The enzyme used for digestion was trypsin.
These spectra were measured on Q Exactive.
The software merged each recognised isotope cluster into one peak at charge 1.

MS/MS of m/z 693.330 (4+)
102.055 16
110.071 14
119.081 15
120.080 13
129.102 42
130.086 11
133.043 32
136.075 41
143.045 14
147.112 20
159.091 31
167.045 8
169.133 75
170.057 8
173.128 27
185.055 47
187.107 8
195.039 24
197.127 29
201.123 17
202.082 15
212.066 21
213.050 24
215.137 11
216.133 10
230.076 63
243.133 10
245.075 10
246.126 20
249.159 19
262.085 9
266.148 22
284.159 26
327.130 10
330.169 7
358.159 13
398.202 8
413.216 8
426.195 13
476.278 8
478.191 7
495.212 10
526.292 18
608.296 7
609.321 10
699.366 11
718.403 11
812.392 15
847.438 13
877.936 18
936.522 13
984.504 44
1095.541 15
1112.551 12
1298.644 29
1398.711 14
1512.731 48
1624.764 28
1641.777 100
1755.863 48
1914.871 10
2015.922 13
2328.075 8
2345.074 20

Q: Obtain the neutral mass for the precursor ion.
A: 2769.291 Da, the result of (m/z minus 1.00728) times 4.

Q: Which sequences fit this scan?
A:
- DNPVSLETC[Carbamidomethyl]IEDVWQHELENSKK, very strong, 99%

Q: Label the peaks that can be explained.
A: {"y13": 1641.777, "internal PV-CO": 169.133, "b2": 230.076, "y12": 1512.731, "y8": 984.504, "y1-H2O": 129.102, "imm. C(cam)": 133.043, "imm. W": 159.091, "y10": 1298.644, "internal PV": 197.127, "y13-NH3": 1624.764, "internal SL-CO": 173.128, "internal PVS": 284.159, "b2-NH3": 213.050, "internal PVS-H2O": 266.148, "b2-H2O": 212.066, "y1": 147.112, "y19": 2345.074, "y14²⁺": 877.936, "internal SL": 201.123, "imm. E": 102.055, "a2": 202.082, "y13-H2O²⁺": 812.392, "y9-NH3": 1095.541, "imm. H": 110.071, "internal IED": 358.159, "b4": 426.195, "y7": 847.438, "y16": 2015.922, "y9": 1112.551, "y1-NH3": 130.086, "y6": 718.403, "internal LE-CO": 215.137, "y11²⁺": 699.366, "internal ED": 245.075, "y15": 1914.871, "b3": 327.130, "internal LE": 243.133, "b5-H2O": 495.212, "internal SK": 216.133, "internal TC[Carbamidomethyl]": 262.085, "a4": 398.202, "y4": 476.278, "y19-NH3": 2328.075, "internal VS": 187.107, "b6-H2O": 608.296}

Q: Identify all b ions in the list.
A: b2, b3 and b4.

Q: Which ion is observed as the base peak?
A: At m/z 1641.777 the ion is y13, which denotes the last 13 residues (EDVWQHELENSKK), charge 1+.

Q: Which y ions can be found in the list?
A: y1, y4, y6, y7, y8, y9, y10, y11, y12, y13, y14, y15, y16 and y19.